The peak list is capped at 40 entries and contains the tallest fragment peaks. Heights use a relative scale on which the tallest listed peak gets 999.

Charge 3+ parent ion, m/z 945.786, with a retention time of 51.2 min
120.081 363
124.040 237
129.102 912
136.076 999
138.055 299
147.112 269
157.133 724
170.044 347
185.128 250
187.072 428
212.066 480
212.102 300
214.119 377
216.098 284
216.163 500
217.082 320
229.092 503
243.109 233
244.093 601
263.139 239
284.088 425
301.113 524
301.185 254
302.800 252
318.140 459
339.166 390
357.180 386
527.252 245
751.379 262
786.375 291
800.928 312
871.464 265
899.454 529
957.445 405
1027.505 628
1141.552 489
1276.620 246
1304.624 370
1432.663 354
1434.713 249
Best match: AIGDARDSLQNYQGGVSGAIDTASAVNNA
How sure: 90%
Mods: none
Chemical formula: C116H187N37O46
Share of listed intensity explained: 63%
Backbone bonds with an ion: 9 of 28
Protein match: Hydrophobic surface binding protein A (NFIA_004090, A1DK14)
Residues the ladder does not order: A1-I2, G3-D4, A5-S8, G14-V26, N27-A29
Peaks accounted for: 318.140 -> y3; 185.128 -> b2; 357.180 -> b4; 786.375 -> b8; 899.454 -> b9; 1027.505 -> b10; 1141.552 -> b11; 1304.624 -> b12; 1432.663 -> b13; 187.072 -> y2-NH3; 301.113 -> y3-NH3; 957.445 -> y10-H2O; 339.166 -> b4-H2O; 157.133 -> a2; 871.464 -> a9; 1276.620 -> a12; 214.119 -> int(VN); 216.098 -> int(SGA); 217.082 -> int(DT); 229.092 -> int(NN); 243.109 -> int(QN); 244.093 -> int(GDA); 136.076 -> imm Y

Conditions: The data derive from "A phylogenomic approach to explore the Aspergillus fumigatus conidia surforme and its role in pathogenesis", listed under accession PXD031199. Conditions of this sample: material: conidial surface peptides (trypsin shaving); medium: potato dextrose agar. Digestion protease: trypsin. The mass spectrometer was Q Exactive HF.